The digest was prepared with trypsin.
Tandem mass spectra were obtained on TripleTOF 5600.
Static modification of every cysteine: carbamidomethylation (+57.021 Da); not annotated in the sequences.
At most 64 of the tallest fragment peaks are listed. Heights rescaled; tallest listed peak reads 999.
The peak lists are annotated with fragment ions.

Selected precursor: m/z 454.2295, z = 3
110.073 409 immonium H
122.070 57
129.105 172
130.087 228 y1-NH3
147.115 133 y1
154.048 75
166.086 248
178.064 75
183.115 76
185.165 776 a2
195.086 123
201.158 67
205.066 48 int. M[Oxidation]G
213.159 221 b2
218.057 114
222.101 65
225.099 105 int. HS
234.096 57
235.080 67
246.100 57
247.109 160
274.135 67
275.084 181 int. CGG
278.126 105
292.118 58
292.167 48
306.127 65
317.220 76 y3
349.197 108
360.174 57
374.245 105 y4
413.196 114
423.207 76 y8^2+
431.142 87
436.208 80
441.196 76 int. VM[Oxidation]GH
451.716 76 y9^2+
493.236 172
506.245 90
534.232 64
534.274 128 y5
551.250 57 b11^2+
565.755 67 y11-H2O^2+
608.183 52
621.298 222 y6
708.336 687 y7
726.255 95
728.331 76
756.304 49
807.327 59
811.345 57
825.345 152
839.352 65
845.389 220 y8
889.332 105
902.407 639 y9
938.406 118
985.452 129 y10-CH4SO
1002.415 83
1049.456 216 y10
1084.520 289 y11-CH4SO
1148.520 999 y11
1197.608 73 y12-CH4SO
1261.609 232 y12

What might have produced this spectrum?
VIVM[Oxidation]GHSSCGGIK
ID confidence: confident, 99%